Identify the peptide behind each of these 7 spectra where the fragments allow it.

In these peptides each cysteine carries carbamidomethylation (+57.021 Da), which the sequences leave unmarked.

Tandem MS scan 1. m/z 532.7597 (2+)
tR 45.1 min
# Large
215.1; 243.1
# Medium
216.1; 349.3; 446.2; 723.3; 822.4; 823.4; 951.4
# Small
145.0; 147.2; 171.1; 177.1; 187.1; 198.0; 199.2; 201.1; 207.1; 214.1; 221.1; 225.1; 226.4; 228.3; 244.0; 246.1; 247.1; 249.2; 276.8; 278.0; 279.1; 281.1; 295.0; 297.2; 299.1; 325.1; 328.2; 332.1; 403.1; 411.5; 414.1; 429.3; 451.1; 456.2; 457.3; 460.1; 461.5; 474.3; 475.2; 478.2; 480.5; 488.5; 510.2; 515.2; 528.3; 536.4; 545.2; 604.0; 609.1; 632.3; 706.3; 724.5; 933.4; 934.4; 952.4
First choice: LEVNMQ[+0.9840]AMK
Estimated confidence: near certain, 98%
Backbone bonds with an ion: 8 of 8
Fragment ions: 147.2 y1, 215.1 a2, 225.1 b2-H2O, 243.1 b2, 278.0 y2, 349.3 y3, 456.2 b4, 478.2 y4, 706.3 y6-NH3, 723.3 y6, 724.5 y6 M+1, 822.4 y7, 823.4 y7 M+1, 933.4 y8-H2O, 951.4 y8, 952.4 y8 M+1

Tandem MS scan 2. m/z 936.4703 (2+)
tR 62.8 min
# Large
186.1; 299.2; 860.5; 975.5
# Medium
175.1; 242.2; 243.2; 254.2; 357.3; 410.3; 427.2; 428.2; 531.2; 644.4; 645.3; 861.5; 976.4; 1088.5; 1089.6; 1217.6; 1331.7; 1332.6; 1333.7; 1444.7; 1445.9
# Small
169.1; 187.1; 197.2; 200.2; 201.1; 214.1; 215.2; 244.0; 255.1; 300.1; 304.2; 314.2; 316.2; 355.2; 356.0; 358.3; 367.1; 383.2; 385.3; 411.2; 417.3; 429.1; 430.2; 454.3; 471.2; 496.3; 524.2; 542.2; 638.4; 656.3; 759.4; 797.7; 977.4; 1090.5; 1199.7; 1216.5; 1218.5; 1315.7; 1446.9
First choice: ANLQ[+0.9840]IDQIN[+0.9840]TDLNLER
Estimated confidence: likely, 65%
Other candidates: ANLQIDQ[+0.9840]IN[+0.9840]TDLNLER, long shot, 15%; AN[+0.9840]LQIDQIN[+0.9840]TDLNLER, long shot, 10%
The doubt is over which residue is modified.
Fragment ions (top candidate): 169.1 b2-NH3, 175.1 y1, 186.1 b2, 299.2 b3, 304.2 y2, 410.3 b4-H2O, 417.3 y3, 428.2 b4, 524.2 b5-NH3, 531.2 y4, 638.4 b6-H2O, 644.4 y5, 645.3 y5 M+1, 656.3 b6, 759.4 y6, 860.5 y7, 861.5 y7 M+1, 975.5 y8, 976.4 y8 M+1, 1088.5 y9, 1089.6 y9 M+1, 1216.5 y10, 1331.7 y11, 1444.7 y12, 1445.9 y12 M+1

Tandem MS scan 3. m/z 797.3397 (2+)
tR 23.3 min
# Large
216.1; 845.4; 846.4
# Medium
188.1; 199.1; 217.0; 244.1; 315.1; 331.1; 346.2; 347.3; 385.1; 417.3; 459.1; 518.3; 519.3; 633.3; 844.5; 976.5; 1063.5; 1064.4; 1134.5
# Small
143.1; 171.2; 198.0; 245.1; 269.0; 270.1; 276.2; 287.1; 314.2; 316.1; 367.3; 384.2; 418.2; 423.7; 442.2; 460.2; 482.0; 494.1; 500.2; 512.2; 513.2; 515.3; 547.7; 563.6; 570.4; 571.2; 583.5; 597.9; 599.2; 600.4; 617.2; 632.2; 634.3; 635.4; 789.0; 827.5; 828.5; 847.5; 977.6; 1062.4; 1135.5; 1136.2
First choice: NTDQASMPDN[+0.9840]TAAQ[+0.9840]K
Estimated confidence: very likely, 90%
Backbone bonds with an ion: 9 of 14
Fragment ions: 188.1 a2, 199.1 b2-NH3, 216.1 b2, 276.2 y2, 314.2 b3-NH3, 331.1 b3, 423.7 y8++, 442.2 b4-NH3, 459.1 b4, 512.2 b5-H2O, 513.2 b5-NH3, 599.2 b6-H2O, 617.2 b6, 634.3 y6, 845.4 b8, 846.4 y8, 847.5 y8 M+1, 1064.4 y10

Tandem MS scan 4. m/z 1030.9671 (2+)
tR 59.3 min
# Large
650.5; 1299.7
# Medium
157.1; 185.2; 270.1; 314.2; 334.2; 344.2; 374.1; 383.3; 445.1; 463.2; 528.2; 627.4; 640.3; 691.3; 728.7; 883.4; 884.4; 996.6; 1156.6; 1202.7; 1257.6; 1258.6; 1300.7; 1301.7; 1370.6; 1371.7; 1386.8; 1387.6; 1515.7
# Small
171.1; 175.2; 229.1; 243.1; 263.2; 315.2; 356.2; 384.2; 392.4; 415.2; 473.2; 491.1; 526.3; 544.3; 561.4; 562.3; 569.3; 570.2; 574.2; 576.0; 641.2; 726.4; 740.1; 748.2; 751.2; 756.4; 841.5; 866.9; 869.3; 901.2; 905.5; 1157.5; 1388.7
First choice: VEDM[+15.9949]AELTCLNEASVLHN
Estimated confidence: near certain, 99%
Backbone bonds with an ion: 13 of 17
Fragment ions: 229.1 b2, 270.1 y2, 344.2 b3, 383.3 y3, 384.2 y3 M+1, 463.2 a4, 473.2 b4-H2O, 491.1 b4, 544.3 b5-H2O, 562.3 b5, 569.3 y5, 640.3 y6, 641.2 y6 M+1, 691.3 b6, 883.4 y8, 905.5 b8, 996.6 y9, 1156.6 y10, 1157.5 y10 M+1, 1257.6 y11, 1258.6 y11 M+1, 1370.6 y12, 1371.7 y12 M+1

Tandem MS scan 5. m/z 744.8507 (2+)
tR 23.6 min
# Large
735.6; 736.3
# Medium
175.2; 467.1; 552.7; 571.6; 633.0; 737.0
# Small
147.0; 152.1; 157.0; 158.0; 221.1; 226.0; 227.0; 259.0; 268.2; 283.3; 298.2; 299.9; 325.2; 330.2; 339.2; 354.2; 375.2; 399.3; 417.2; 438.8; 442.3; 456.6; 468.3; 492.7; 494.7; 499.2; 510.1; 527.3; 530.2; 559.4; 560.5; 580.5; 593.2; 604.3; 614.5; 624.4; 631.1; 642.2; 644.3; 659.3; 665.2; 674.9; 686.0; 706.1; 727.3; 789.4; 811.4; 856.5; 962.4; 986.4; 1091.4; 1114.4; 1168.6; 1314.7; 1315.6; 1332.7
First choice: RQLEEAEEEAQ[+0.9840]R
Estimated confidence: near certain, 99%
Backbone bonds with an ion: 8 of 11
Fragment ions: 157.0 y1-H2O, 158.0 y1-NH3, 175.2 y1, 268.2 b2-NH3, 375.2 y3, 417.2 y7++, 510.1 b4-NH3, 527.3 b4, 727.3 b6, 735.6 precursor-H2O++, 856.5 b7, 962.4 y8, 1091.4 y9, 1114.4 b9, 1168.6 b10-NH3, 1315.6 y11-NH3, 1332.7 y11

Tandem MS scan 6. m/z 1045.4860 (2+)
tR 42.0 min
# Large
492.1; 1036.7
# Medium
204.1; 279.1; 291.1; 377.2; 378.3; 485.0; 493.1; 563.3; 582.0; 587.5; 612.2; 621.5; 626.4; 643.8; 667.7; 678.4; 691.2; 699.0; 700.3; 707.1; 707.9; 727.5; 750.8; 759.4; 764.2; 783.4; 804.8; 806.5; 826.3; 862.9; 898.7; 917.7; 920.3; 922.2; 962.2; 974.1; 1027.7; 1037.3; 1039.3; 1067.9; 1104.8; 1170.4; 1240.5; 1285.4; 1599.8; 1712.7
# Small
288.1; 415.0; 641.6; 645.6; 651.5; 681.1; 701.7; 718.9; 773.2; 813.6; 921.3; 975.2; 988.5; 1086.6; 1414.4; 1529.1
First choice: QAQ[+0.9840]QERDELADEIANSSGK
Estimated confidence: long shot, 35%
Other candidates: QAQQ[+0.9840]ERDELADEIANSSGK, long shot, 30%; Q[+0.9840]AQQERDELADEIANSSGK, long shot, 25%
The doubt is over which residue is modified.
Fragment ions (top candidate): 204.1 y2, 291.1 y3, 378.3 y4, 492.1 y5, 563.3 y6, 707.9 b12++, 920.3 y9, 921.3 y9 M+1, 1036.7 precursor-H2O++, 1170.4 b10, 1285.4 b11, 1414.4 b12, 1712.7 b15

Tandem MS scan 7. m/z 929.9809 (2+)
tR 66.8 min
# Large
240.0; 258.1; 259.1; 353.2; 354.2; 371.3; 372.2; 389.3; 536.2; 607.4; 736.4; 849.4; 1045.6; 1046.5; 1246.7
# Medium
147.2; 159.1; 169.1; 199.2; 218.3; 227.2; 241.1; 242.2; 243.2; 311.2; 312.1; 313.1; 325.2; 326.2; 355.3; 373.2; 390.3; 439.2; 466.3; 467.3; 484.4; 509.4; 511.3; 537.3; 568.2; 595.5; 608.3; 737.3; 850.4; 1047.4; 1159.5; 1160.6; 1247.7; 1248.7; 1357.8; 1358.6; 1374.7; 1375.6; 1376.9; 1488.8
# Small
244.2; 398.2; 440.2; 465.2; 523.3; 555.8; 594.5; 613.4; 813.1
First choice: EQLLQSN[+0.9840]PVLEAFGNAK
Estimated confidence: toss-up, 50%
Other candidates: EQLLQ[+0.9840]SNPVLEAFGNAK, toss-up, 45%
The doubt is over which residue is modified.
Fragment ions (top candidate): 147.2 y1, 218.3 y2, 240.0 b2-H2O, 258.1 b2, 353.2 b3-H2O, 371.3 b3, 389.3 y4, 466.3 b4-H2O, 484.4 b4, 523.3 y10++, 536.2 y5, 594.5 b5-H2O, 607.4 y6, 608.3 y6 M+1, 736.4 y7, 737.3 y7 M+1, 849.4 y8, 850.4 y8 M+1, 1045.6 y10, 1046.5 y10 M+1, 1160.6 y11, 1247.7 y12, 1248.7 y12 M+1, 1357.8 y13-H2O, 1358.6 y13-NH3, 1375.6 y13, 1488.8 y14

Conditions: The sample is from Homo sapiens. Sample details: strain: iPSC-derived neural progenitor line GM8330-8; material: nuclear fraction; treatment: CHD8 immunoprecipitation (antibody NB100-60418, C-terminal); extract: co-immunoprecipitate, in-gel trypsin digest. Digestion: trypsin. MS2 spectra: HCD, acquired on Orbitrap Fusion. Fragments were measured at unit resolution, so match them within 0.5 m/z.